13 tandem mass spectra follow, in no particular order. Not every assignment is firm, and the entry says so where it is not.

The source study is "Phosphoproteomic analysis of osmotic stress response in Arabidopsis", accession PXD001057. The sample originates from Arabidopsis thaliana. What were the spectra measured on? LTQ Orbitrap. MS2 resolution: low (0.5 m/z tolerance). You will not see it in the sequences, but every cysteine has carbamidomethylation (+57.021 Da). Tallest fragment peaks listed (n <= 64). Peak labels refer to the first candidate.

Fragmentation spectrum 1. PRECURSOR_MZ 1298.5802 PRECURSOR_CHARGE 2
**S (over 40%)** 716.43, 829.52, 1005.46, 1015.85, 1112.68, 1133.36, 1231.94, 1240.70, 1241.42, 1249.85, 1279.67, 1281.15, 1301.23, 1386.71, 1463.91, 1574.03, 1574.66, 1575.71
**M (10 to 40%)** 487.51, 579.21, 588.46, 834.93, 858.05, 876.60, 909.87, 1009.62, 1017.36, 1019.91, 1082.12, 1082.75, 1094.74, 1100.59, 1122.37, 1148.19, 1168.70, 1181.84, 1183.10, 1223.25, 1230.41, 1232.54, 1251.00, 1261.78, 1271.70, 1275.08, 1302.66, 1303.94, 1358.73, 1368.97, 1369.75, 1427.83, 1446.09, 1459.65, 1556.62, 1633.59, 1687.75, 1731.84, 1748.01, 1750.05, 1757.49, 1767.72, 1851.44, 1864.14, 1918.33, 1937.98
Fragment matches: 487.51 -> y4 | 588.46 -> y5 | 716.43 -> y6 | 829.52 -> y7 | 1112.68 -> y10 | 1279.67 -> y11 | 1463.91 -> y13 | 1937.98 -> y18 | 1005.46 -> b10 | 1767.72 -> b17 | 1094.74 -> y10-H2O | 1181.84 -> y11-H3PO4 | 1082.12 -> y20-H2O++ | 1386.71 -> b14-H3PO4 | 1249.85 -> precursor-H3PO4++
Leading candidate: TNSIENSGSDQPSS[+79.9663]PSVLQTQSPR
Assignment confidence: fairly confident, 85%
Other possibilities: TNSIENSGSDQPS[+79.9663]SPSVLQTQSPR (doubtful, 10%)
Positional isomers that this scan does not fully resolve.
Elemental formula: C101H167N32O46P | Error: +0.3 ppm | Order not fixed by the main ion series: T1-N6, S7-D10, P12-S13, P15-V17, Q21-R24

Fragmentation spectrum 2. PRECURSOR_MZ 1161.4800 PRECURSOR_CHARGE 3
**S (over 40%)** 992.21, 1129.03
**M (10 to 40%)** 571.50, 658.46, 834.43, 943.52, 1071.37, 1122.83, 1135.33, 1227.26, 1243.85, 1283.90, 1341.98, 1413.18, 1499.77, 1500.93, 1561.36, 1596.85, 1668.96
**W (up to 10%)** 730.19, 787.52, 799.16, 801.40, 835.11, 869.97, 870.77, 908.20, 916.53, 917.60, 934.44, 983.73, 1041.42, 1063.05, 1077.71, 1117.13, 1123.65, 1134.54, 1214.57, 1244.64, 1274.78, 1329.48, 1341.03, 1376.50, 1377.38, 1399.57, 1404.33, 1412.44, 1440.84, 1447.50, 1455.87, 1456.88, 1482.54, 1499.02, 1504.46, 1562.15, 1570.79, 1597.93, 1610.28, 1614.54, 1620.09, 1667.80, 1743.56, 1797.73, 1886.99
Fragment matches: 571.50 -> y5 | 658.46 -> y6 | 787.52 -> y7 | 916.53 -> y8 | 1243.85 -> y11 | 1596.85 -> y14 | 1667.80 -> y15 | 834.43 -> y15++ | 869.97 -> y16++ | 992.21 -> y18++ | 1041.42 -> y19++ | 1134.54 -> y21++ | 1227.26 -> y23++ | 1341.03 -> y25++ | 1440.84 -> y27++ | 801.40 -> b7 | 1214.57 -> b11 | 1329.48 -> b12 | 1499.77 -> b14 | 908.20 -> b17++ | 943.52 -> b18++ | 1283.90 -> b24++ | 1561.36 -> b29++ | 1071.37 -> b21-H3PO4++ | 1274.78 -> b24-H2O++ | 917.60 -> y8 isotope | 1500.93 -> b14 isotope | 1597.93 -> y14 isotope
Leading candidate: ESQEQQANNNADAVDEAAGS[+79.9663]EPTEEESPIDVK selected as M+1
Assignment confidence: tentative, 60%
Other possibilities: ESQEQQANNN[+0.9840]ADAVDEAAGS[+79.9663]EPTEEESPIDVK (doubtful, 5%); ESQEQQAN[+0.9840]NNADAVDEAAGS[+79.9663]EPTEEESPIDVK (doubtful, 5%); ESQEQQANN[+0.9840]NADAVDEAAGS[+79.9663]EPTEEESPIDVK (doubtful, 5%); something unlisted (doubtful, 25%)

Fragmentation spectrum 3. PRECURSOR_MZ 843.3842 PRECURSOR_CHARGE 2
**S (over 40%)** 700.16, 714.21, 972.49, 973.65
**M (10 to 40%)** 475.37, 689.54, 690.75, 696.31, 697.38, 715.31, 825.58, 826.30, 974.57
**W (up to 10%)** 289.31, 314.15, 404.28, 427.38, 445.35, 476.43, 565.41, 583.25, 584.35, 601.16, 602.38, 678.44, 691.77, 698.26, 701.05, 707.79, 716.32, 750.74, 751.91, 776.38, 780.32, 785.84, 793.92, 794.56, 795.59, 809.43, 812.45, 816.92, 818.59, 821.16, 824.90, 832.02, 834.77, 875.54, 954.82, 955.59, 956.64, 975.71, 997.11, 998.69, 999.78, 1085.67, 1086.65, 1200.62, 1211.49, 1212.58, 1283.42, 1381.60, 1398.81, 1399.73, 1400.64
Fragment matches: no assignments
Leading candidate: no peptide assigned

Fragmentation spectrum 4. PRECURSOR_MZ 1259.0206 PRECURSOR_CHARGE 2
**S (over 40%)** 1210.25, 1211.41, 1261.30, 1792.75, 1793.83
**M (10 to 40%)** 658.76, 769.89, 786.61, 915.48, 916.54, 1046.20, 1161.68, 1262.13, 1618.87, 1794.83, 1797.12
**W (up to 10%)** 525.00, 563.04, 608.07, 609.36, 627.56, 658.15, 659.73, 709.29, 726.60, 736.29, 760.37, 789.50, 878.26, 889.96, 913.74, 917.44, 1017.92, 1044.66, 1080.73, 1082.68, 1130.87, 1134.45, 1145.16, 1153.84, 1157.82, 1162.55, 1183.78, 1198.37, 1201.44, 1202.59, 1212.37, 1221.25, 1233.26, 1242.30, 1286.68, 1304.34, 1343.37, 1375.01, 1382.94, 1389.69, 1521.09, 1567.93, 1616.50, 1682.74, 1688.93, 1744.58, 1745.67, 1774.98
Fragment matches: 658.15 -> y5 | 786.61 -> y6 | 915.48 -> y7 | 1044.66 -> y8 | 1157.82 -> y9 | 1286.68 -> y10 | 1792.75 -> y14 | 1774.98 -> y14-H2O | 609.36 -> b5-NH3 | 627.56 -> b6-H3PO4 | 1210.25 -> precursor-H3PO4++ | 1793.83 -> y14 isotope
Leading candidate: EET[+79.9663]VSVPES[+79.9663]IELEEQPQEER
Assignment confidence: tentative, 55%
Other possibilities: EETVS[+79.9663]VPES[+79.9663]IELEEQPQEER (tentative, 45%)
Positional isomers that this scan does not fully resolve.

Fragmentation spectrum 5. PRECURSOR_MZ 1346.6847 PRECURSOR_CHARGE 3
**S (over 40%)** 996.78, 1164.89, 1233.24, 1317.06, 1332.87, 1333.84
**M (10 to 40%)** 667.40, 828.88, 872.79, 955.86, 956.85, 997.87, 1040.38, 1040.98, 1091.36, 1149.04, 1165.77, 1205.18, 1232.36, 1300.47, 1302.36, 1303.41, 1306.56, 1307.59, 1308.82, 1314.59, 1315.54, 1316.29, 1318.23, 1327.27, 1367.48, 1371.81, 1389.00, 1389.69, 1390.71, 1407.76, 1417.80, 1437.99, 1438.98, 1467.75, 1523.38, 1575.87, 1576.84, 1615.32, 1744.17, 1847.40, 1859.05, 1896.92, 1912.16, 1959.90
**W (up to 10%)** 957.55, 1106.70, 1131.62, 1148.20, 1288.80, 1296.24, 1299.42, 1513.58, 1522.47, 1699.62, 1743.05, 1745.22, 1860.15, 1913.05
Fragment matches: no assignments
Leading candidate: no reliable match

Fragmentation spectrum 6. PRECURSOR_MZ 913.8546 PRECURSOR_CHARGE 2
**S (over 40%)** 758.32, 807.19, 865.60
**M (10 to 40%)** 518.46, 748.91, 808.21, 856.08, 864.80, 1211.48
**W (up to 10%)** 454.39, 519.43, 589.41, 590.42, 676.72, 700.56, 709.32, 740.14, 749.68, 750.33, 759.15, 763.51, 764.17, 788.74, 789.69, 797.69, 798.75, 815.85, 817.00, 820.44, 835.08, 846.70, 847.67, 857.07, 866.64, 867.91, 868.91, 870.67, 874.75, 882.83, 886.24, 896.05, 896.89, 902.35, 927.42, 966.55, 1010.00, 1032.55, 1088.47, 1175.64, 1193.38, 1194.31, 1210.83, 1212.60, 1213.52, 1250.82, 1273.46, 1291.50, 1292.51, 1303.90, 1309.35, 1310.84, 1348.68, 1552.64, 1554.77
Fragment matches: 518.46 -> y4 | 589.41 -> y5 | 763.51 -> y7 | 1088.47 -> y10 | 1348.68 -> y12 | 807.19 -> y14++ | 1250.82 -> y12-H3PO4 | 709.32 -> y13-H3PO4++ | 966.55 -> b9-H3PO4 | 1211.48 -> b12-H3PO4 | 1291.50 -> b12-H2O | 1554.77 -> b15-H3PO4 | 758.32 -> y13++ or y14-H3PO4++ | 519.43 -> y4 isotope | 590.42 -> y5 isotope | 1212.60 -> b12-H3PO4 isotope | 1292.51 -> b12-H2O isotope
Leading candidate: DVPS[+79.9663]PYGS[+79.9663]TSSAPVM[+15.9949]R
Assignment confidence: tentative, 50%
Other possibilities: DVPS[+79.9663]PYGST[+79.9663]SSAPVM[+15.9949]R (doubtful, 20%); DVPS[+79.9663]PYGSTS[+79.9663]SAPVM[+15.9949]R (doubtful, 20%); DVPS[+79.9663]PYGSTSS[+79.9663]APVM[+15.9949]R (doubtful, 5%)
Positional isomers that this scan does not fully resolve.

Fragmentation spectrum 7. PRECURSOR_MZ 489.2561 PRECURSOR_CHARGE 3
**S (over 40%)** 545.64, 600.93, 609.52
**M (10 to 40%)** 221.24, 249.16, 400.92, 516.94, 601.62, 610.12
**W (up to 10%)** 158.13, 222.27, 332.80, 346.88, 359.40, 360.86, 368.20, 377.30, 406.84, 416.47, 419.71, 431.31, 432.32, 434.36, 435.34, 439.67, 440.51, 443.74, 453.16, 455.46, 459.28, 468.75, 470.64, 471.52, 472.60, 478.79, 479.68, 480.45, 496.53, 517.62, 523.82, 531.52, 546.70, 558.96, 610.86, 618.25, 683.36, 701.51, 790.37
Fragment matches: no assignments
Leading candidate: no reliable match

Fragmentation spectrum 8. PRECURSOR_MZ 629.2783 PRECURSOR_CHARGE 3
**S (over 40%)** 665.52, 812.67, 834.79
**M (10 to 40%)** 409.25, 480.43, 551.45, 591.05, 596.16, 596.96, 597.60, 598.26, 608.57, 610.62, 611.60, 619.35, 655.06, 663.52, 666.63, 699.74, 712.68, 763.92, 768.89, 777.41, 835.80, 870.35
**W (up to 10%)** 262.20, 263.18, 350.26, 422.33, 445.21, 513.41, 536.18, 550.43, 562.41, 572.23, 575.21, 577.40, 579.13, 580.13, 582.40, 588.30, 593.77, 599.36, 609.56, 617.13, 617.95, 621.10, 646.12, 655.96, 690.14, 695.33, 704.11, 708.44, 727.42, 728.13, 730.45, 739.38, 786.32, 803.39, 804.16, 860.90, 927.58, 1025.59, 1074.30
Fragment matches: 262.20 -> y2 | 409.25 -> y3 | 480.43 -> y4 | 551.45 -> y5 | 608.57 -> y6 | 665.52 -> y7 | 927.58 -> y9 | 572.23 -> y11++ | 712.68 -> y13++ | 768.89 -> y14++ | 870.35 -> y16++ | 263.18 -> b2 | 350.26 -> b3 | 577.40 -> b5 | 704.11 -> b13++ | 739.38 -> b14++ | 663.52 -> y13-H3PO4++ | 727.42 -> b6-NH3 | 562.41 -> b10-H3PO4++ | 591.05 -> b11-H3PO4++ | 619.35 -> b12-H3PO4++ | 655.06 -> b13-H3PO4++ | 812.67 -> y15++ or y8 | 596.96 -> precursor-H3PO4+++ | 609.56 -> y6 isotope | 666.63 -> y7 isotope
Leading candidate: FDSINS[+79.9663]SKDFGGAAFSR
Assignment confidence: tentative, 55%
Other possibilities: FDSINSS[+79.9663]KDFGGAAFSR (tentative, 40%)
Positional isomers that this scan does not fully resolve.

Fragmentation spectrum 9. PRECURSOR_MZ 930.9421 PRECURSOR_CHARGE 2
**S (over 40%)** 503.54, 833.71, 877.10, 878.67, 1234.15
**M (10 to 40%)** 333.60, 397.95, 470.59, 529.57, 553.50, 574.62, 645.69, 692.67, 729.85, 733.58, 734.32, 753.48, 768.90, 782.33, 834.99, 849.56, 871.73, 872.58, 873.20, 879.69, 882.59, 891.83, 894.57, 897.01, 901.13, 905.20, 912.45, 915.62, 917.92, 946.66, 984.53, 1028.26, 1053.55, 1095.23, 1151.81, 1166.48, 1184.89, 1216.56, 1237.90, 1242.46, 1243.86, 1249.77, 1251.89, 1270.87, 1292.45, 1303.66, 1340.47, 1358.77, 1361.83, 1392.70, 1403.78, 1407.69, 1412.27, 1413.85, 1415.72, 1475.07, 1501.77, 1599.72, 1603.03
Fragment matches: 333.60 -> y3 | 503.54 -> y5 | 574.62 -> y6 | 645.69 -> y7 | 833.71 -> y9 | 946.66 -> y10 | 1234.15 -> y13 | 470.59 -> b4 | 915.62 -> b9 | 1216.56 -> b12 | 1358.77 -> b14 | 1415.72 -> b15 | 1475.07 -> y16-H2O | 1270.87 -> b13-NH3
Leading candidate: S[+79.9663]NSTSASSLITSAAGIASR
Assignment confidence: tentative, 45%
Other possibilities: SNS[+79.9663]TSASSLITSAAGIASR (doubtful, 20%); SNSTSAS[+79.9663]SLITSAAGIASR (doubtful, 10%); SNST[+79.9663]SASSLITSAAGIASR (doubtful, 5%); something unlisted (doubtful, 20%)
Positional isomers that this scan does not fully resolve.

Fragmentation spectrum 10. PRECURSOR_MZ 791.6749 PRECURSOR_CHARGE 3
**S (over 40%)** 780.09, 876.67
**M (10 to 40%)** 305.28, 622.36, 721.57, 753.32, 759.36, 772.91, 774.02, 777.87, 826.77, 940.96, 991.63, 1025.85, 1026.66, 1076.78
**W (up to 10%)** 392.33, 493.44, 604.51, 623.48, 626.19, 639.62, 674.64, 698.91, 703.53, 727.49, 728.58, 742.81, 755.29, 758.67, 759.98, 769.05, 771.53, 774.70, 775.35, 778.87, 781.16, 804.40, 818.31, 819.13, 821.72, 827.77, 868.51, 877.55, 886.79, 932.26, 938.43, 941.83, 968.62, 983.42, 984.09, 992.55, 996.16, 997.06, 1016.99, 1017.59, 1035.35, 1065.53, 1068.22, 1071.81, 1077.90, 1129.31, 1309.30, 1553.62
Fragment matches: no assignments
Leading candidate: not identified

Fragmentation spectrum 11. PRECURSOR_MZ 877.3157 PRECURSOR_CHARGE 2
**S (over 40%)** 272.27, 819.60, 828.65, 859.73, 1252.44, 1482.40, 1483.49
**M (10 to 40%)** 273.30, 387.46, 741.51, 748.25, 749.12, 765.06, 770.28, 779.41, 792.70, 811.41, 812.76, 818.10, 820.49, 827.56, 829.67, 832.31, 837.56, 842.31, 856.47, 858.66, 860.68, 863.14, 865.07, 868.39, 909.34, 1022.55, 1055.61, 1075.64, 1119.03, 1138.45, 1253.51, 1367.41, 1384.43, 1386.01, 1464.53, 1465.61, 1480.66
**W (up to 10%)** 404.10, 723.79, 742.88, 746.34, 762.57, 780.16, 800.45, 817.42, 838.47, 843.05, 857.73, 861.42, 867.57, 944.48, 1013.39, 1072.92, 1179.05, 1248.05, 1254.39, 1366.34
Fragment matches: 272.27 -> y2 | 741.51 -> y7 | 1252.44 -> y11 | 1367.41 -> b12 | 1482.40 -> b13 | 742.88 -> y13-H3PO4++ | 404.10 -> b4-H3PO4 | 748.25 -> b7-H3PO4 | 1384.43 -> b13-H3PO4 | 828.65 -> precursor-H3PO4++ | 868.39 -> precursor-H2O++ | 1253.51 -> y11 isotope | 1483.49 -> b13 isotope
Leading candidate: GNYS[+79.9663]PCSS[+79.9663]PSGIDPR
Assignment confidence: tentative, 50%
Other possibilities: GNYS[+79.9663]PCS[+79.9663]SPSGIDPR (tentative, 45%)
Positional isomers that this scan does not fully resolve.

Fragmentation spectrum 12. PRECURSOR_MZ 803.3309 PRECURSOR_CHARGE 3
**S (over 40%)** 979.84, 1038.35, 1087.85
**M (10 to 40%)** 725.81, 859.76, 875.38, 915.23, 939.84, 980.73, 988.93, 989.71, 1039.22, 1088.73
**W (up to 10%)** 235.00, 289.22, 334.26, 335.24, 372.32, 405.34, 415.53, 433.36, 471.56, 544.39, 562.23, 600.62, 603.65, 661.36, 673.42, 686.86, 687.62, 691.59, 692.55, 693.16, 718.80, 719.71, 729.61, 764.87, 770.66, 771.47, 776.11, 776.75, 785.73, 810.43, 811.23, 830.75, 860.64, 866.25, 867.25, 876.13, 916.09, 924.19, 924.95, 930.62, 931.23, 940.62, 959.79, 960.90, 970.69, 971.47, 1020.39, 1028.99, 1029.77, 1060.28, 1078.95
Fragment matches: 372.32 -> y3 | 776.11 -> y13++ | 859.76 -> y14++ | 924.19 -> y15++ | 1038.35 -> y17++ | 1087.85 -> y18++ | 235.00 -> b2 | 334.26 -> b3 | 433.36 -> b4 | 562.23 -> b5 | 810.43 -> y14-H3PO4++ | 939.84 -> y16-H3PO4++ | 544.39 -> b5-H2O | 875.38 -> b8-H3PO4 | 915.23 -> y15-H2O++ or y15-NH3++ | 979.84 -> y16-H2O++ or y16-NH3++
Leading candidate: SFVVEES[+79.9663]DDDMDETEEVKPK
Assignment confidence: confident, 98%
Elemental formula: C97H151N22O45PS | Error: +1.9 ppm | Order not fixed by the main ion series: S1-F2, D8-V17, K18-K20

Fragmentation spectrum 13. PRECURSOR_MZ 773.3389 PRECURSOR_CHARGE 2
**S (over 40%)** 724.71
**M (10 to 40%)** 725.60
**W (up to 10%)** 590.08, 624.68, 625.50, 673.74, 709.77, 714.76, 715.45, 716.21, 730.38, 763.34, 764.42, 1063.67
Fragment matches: no assignments
Leading candidate: not identified